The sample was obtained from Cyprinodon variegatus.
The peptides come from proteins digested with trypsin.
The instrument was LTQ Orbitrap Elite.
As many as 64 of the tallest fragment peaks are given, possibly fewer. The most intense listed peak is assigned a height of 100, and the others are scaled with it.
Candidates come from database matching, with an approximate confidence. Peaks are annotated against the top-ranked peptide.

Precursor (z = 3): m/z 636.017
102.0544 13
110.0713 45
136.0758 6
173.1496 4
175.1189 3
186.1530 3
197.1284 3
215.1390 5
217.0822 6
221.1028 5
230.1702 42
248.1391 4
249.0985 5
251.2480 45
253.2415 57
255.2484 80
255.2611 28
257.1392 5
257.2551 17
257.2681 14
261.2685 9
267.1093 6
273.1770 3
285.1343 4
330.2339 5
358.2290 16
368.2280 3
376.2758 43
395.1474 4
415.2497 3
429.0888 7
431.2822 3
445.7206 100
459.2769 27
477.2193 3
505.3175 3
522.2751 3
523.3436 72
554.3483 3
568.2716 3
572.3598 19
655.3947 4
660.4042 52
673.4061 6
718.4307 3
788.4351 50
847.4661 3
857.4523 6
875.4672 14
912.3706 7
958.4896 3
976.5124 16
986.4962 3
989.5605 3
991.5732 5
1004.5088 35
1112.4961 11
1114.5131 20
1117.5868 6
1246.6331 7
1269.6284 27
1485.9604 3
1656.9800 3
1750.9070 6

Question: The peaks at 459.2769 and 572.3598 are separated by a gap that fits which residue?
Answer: Subtraction gives 113.0829, which matches the residue mass of leucine or isoleucine (L/I) (113.0841).

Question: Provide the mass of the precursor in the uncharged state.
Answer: By the relation M = (m/z − 1.00728) × 3, M is 1905.029 Da.

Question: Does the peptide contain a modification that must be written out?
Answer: Yes, modified as follows: a TMT 6/10/11-plex tag on the N-terminus and a TMT 6/10/11-plex tag on K12.

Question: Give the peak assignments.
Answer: y(1) +K[+229.1629] (376.2758), y(2) +F (523.3436), y(3) +H (660.4042), b(1) +[+229.1629]-Q (358.2290), b(2) +T (459.2769), b(3) +L (572.3598), b(4) +T (673.4061), b(5) +D (788.4351), b(6) +S (875.4672), b(7) +E (1004.5088), b(8) +L (1117.5868), b(9) +E (1246.6331), b(3)-H2O (554.3483), b(4)-H2O (655.3947), b(6)-H2O (857.4523), b(7)-H2O (986.4962), a(1) (330.2339), a(2) (431.2822), a(6) (847.4661), a(7) (976.5124), internal-TL-H2O (197.1284), internal-TL (215.1390), internal-TD (217.0822), internal-EH-H2O (249.0985), internal-HF-CO (257.1392), internal-EH (267.1093), internal-HF (285.1343), immonium E (102.0544), immonium H (110.0713), intact tag (230.1702)

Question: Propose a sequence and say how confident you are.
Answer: [+229.1629]-QTLTDSELEHFK[+229.1629] - near certain

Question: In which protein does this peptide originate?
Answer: Saxitoxin and tetrodotoxin-binding protein 2-like (A0A3Q2C8W8), residues 168 to 179.

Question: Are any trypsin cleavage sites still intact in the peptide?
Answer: Missed cleavages: none.